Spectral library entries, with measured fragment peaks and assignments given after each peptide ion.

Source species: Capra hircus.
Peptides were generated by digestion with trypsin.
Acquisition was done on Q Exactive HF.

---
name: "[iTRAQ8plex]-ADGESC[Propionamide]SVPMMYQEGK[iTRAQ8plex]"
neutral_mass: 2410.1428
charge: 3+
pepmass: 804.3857
m_z: [136.076, 141.093, 147.059, 147.109, 153.102, 201.106, 201.182, 203.183, 219.192, 221.194, 226.082, 229.101, 305.206, 360.142, 376.245, 382.686, 451.312, 451.710, 491.274, 508.335, 548.293, 637.377, 677.336, 746.356, 748.410, 764.367, 765.437, 833.392, 902.418, 910.416, 920.410, 928.497, 938.403, 997.441, 1007.436, 1025.445, 1096.520, 1106.501, 1124.517, 1287.626]
RelativeIntensity: [30, 14, 20, 21, 35, 58, 21, 35, 23, 21, 15, 100, 15, 38, 46, 19, 18, 18, 75, 59, 27, 41, 77, 14, 21, 33, 22, 18, 15, 16, 17, 28, 18, 16, 69, 46, 14, 21, 31, 25]
annotation: ["imm Y", null, null, null, null, "int PM-CO", null, null, null, null, null, "int PM", null, null, "b1+", null, "y1+", null, "b2+", "y2+", "b3+", "y3+", "b4+", "b5-H2O+", "y4-NH3+", "b5+", "y4+", null, null, "a6+", "b6-H2O+", "y5+", "b6+", null, "b7-H2O+", "b7+", "a8+", "b8-H2O+", "b8+", "y8+"]
Confidence: 90%